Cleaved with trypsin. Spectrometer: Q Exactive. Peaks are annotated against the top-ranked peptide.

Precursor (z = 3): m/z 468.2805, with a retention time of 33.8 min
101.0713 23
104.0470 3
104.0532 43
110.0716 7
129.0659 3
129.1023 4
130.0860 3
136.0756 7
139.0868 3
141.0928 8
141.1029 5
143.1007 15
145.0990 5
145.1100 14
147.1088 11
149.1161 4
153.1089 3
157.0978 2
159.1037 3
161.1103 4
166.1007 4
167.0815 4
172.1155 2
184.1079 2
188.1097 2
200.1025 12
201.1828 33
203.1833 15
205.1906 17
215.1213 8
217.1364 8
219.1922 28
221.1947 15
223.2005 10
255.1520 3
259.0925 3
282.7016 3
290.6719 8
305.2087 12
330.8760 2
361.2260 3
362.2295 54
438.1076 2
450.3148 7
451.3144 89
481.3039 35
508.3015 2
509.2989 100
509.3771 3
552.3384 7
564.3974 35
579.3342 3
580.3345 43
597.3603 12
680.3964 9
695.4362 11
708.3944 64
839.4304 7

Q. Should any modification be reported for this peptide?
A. Yes. What should be reported: an iTRAQ 8-plex tag on the N-terminus and an iTRAQ 8-plex tag on K7.

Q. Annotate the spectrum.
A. Imm-Q = 101.0713, Imm-M = 104.0532, internal AQ = 200.1025, y2^2 = 282.7016, whole tag = 305.2087, b1 = 362.2295, y1 = 451.3144, a2 = 481.3039, b2 = 509.2989, a3 = 552.3384, y2 = 564.3974, b3 = 580.3345, a4 = 680.3964, y3 = 695.4362, b4 = 708.3944, b5 = 839.4304

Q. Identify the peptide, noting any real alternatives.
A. [iTRAQ8plex]-GFAQMLK[iTRAQ8plex] 0.99

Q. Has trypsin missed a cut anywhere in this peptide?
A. No missed cleavages.

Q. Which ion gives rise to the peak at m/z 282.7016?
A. The peak at m/z 282.7016 is assigned to y2^2, which represents the last 2 residues (LK), charge 2+.